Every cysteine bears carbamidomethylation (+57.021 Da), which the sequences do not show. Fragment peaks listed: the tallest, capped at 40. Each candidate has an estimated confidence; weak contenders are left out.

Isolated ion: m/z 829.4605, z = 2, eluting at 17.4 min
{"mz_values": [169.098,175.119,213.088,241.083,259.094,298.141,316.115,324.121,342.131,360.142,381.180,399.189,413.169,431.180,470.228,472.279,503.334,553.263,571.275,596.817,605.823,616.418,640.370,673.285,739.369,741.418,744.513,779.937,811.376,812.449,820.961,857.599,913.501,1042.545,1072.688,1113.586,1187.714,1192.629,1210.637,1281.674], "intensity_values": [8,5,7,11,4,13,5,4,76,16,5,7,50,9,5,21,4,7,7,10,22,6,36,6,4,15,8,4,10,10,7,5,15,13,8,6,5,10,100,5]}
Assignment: VGENADSQIKLSIKR
Posterior probability: 0.90
Calculated mass: 1656.9159 Da
Precursor mass error: -5.7 ppm
Explained intensity: 10%
Bond coverage: 9 of 14
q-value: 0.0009
Taxon: Homo sapiens
Measured neutral mass: 1656.906 Da
Order not shown by the fragments: G2-A5, S12-K14
Fragment ions:
175.119,y1+
503.334,y4+
616.418,y5+
744.513,y6+
857.599,y7+
1072.688,y9+
1187.714,y10+
779.937,y14++
673.285,b7+
820.961,precursor-NH3++

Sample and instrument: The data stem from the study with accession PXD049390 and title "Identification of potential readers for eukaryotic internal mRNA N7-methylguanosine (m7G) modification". The biological source of the sample is Homo sapiens. Sample details: strain: HepG2; material: cell lysate; extract: biotinylated RNA probe streptavidin pull-down; fraction: gel band 07. The digesting enzyme was trypsin. Instrument | Orbitrap Fusion Lumos.